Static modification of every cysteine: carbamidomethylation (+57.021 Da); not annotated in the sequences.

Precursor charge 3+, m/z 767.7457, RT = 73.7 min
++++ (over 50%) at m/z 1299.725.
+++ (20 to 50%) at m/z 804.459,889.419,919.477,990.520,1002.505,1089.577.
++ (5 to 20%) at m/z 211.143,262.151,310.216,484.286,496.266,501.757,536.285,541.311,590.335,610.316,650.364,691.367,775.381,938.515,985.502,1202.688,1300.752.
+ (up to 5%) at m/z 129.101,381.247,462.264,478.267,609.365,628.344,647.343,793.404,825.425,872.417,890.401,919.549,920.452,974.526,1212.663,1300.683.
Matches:
* KQGGLGSM[+15.9949]NIPLVADLTQSISR (99%)
Molecular formula: C97H169N29O33S
Matched intensity: 80%
Bond coverage: 15 of 21
Measured neutral mass: 2300.215 Da
Peak labels:
1299.725,y12
990.520,y9
804.459,y7
889.419,b9
1002.505,b10
1089.577,y10
919.477,y8
691.367,y6
1202.688,y11
775.381,b8
262.151,y2
590.335,y5
501.757,b10++
536.285,y10-H2O++
650.364,y12++
484.286,b5
211.143,internal IP
541.311,b6
628.344,b7
825.425,b9-CH4SO
462.264,y4
647.343,b13-H2O++
1212.663,b12
381.247,internal PLVA

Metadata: Origin (species): Cyprinus carpio. The study examines how common carp skin mucus proteins change after exposure to the ciliate parasite Ichthyophthirius multifiliis. Fish were exposed by cohabitation with naturally infected gourami, and their skin mucus was sampled at 1 and 9 days post-exposure, alongside non-exposed controls (3 fish per group). Digestion: trypsin. Note that the instrument was TripleTOF 5600.